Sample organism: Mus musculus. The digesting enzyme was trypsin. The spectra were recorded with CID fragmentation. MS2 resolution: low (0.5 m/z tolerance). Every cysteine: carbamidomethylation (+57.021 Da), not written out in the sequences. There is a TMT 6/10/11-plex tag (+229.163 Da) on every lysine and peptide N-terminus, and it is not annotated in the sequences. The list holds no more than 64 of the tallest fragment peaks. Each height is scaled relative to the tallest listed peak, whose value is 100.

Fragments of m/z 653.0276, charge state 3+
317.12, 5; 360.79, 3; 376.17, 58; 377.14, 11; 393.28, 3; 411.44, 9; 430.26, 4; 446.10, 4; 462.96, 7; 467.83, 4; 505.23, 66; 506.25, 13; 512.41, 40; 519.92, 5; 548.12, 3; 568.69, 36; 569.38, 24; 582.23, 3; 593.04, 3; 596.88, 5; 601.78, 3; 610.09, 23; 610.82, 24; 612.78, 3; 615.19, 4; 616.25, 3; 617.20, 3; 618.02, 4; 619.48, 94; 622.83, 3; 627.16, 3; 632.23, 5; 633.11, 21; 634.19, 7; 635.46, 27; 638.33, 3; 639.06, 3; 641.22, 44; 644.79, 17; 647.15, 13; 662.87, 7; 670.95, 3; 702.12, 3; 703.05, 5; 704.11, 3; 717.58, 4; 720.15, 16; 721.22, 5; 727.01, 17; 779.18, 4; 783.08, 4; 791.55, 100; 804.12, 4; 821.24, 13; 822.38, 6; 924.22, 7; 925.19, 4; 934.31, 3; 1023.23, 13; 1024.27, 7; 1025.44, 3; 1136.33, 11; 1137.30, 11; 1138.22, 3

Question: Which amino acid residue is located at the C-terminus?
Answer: Lysine, i.e. K.

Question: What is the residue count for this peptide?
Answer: Peptide length = 13 residues.

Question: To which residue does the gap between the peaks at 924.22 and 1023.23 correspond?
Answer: For a gap of 99.01, the match is valine (V), with residue mass 99.07.

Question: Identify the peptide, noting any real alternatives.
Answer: FMSSIEVITSQEK
Match confidence: 99%

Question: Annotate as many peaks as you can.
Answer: 376.17 y1 +K, 505.23 y2 +E, 633.11 y3 +Q, 720.15 y4 +S, 821.24 y5 +T, 411.44 y5++, 934.31 y6 +I, 638.33 y9++ +IEV, 924.22 b6, 1023.23 b7 +V, 512.41 b7++, 1136.33 b8 +I, 568.69 b8++, 619.48 b9++ +T, 727.01 b11++ +SQ, 791.55 b12++ +E, 615.19 y3-H2O, 610.09 b9-H2O++, 647.15 precursor-H2O+++, 506.25 y2 iso1, 634.19 y3 iso1, 721.22 y4 iso1, 822.38 y5 iso1, 925.19 b6 iso1, 1024.27 b7 iso1

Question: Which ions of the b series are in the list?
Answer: b6, b7, b8, b9, b11 and b12.

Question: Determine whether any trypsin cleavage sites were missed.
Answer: No site was missed.

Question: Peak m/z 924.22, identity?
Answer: You are looking at b6 at m/z 924.22, which corresponds to the first 6 residues (FMSSIE), charge 1+.